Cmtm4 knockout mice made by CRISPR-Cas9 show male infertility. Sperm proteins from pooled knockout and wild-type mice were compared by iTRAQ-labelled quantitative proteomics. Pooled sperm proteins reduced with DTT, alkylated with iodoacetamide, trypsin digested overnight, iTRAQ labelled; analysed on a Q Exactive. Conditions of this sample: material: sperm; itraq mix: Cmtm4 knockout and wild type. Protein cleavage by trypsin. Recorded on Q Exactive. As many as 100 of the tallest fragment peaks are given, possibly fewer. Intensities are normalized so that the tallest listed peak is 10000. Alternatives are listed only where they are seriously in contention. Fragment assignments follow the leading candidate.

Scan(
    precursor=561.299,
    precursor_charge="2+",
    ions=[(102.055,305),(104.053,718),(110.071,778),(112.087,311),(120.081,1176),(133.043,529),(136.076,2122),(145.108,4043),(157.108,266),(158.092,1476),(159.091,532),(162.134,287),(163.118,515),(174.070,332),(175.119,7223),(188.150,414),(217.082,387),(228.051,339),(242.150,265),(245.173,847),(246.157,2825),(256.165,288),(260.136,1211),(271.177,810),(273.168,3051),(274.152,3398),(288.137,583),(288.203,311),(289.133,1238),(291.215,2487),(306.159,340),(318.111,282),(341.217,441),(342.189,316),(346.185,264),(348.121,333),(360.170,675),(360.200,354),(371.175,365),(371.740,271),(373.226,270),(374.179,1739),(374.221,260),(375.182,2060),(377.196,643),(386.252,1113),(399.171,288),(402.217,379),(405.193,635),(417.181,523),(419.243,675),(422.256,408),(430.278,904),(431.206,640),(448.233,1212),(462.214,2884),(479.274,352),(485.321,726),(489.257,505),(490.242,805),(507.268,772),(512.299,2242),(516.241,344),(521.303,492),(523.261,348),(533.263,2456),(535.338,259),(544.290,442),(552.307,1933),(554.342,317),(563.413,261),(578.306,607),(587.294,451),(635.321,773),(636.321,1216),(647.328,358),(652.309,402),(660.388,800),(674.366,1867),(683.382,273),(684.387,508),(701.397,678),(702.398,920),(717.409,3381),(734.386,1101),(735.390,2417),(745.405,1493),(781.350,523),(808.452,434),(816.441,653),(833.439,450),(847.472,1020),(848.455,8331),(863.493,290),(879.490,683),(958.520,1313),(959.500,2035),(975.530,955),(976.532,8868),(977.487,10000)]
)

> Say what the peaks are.
175.119: y1 +R
306.159: y2 +M
377.196: y3 +A
448.233: y4 +A
660.388: y6 +VI
717.409: y7 +G
848.455: y8 +M
274.152: b1 +[iTRAQ4plex]-E
405.193: b2 +M
462.214: b3 +G
674.366: b5 +VI
745.405: b6 +A
816.441: b7 +A
157.108: y1-H2O
158.092: y1-NH3
289.133: y2-NH3
360.170: y3-NH3
431.206: y4-NH3
544.290: y5-NH3
246.157: a1
256.165: internal-IAA
288.137: internal-MGV
341.217: internal-GVIA
102.055: E immonium
104.053: M immonium
112.087: R-NH3 immonium
145.108: intact tag

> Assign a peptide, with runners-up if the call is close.
1. [iTRAQ4plex]-EMGVIAAMR (very high, 99%)

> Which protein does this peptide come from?
Cold shock domain-containing protein E1 (Csde1, Q91W50), residues 349 to 357.